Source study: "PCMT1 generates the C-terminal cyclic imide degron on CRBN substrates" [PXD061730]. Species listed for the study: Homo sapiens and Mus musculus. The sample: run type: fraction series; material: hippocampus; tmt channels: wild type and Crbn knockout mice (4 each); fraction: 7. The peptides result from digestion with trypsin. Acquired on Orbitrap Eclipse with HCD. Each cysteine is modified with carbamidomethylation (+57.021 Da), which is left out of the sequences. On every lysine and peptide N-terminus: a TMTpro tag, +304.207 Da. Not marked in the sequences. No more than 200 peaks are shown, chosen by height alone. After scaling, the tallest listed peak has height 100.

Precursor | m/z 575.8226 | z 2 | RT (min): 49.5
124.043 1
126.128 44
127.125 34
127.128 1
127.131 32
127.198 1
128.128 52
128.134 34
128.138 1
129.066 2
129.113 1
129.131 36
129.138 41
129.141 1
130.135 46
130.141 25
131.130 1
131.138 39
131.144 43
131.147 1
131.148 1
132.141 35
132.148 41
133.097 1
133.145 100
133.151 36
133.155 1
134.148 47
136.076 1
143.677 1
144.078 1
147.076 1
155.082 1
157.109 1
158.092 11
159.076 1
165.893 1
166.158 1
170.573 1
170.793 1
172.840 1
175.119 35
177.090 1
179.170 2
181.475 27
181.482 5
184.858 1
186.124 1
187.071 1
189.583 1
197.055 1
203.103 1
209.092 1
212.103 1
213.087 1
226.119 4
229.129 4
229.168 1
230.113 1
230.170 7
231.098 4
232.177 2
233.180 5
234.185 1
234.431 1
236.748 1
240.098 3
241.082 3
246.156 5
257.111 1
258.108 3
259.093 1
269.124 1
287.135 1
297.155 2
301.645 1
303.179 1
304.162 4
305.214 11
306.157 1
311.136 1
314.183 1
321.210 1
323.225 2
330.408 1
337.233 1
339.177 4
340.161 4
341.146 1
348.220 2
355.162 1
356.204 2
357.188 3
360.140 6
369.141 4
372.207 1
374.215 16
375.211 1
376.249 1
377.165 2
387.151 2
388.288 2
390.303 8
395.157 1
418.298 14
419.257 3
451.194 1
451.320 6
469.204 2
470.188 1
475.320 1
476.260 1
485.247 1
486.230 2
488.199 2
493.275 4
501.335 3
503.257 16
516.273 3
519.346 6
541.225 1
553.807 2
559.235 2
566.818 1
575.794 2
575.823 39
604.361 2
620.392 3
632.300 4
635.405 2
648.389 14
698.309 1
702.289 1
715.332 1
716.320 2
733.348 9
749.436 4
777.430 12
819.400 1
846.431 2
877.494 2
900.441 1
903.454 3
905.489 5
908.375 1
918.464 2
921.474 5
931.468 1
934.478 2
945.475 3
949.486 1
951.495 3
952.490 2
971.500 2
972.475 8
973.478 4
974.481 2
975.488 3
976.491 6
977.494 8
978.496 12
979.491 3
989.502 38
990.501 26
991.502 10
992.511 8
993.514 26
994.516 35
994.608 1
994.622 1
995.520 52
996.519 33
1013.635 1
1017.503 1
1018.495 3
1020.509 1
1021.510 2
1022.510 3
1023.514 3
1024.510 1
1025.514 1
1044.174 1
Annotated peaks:
ion	m/z
tag reporter	133.145
tag reporter	128.128
tag reporter	134.148
tag reporter	130.135
tag reporter	126.128
tag reporter	131.144
tag reporter	129.138
tag reporter	132.148
parent^2	575.823
tag reporter	131.138
tag reporter	129.131
tag reporter	133.151
y1	175.119
tag reporter	132.141
tag reporter	127.125
tag reporter	128.134
tag reporter	127.131
tag reporter	130.141
y3	374.215
y4	503.257
b3	648.389
b1	418.298
b4	777.430
intact tag	305.214
y1-NH3	158.092
y6	733.348
a1	390.303
b2	519.346
internal TEE	360.140
y2	246.156
b5	905.489
y2-NH3	229.129
y5	632.300
a4	749.436
internal EEQ-H2O	369.141
b2-H2O	501.335
y3-NH3	357.188
a3	620.392
internal TEEQ	488.199
y4-NH3	486.230
y6-NH3	716.320
y3-H2O	356.204
a5	877.494
internal EEQ	387.151
tag reporter	127.128
y6-H2O	715.332
tag reporter	128.138
tag reporter	129.141
y4-H2O	485.247
y1-H2O	157.109
parent-H2O^2	566.818
tag reporter	133.155
tag reporter	131.148
imm R	129.113
tag reporter	131.147
Candidate peptides:
  ITEEQAR, probability 0.50
  LTEEQAR, probability 0.50
Leucine and isoleucine cannot be told apart here.
Measured neutral mass: 1149.631 Da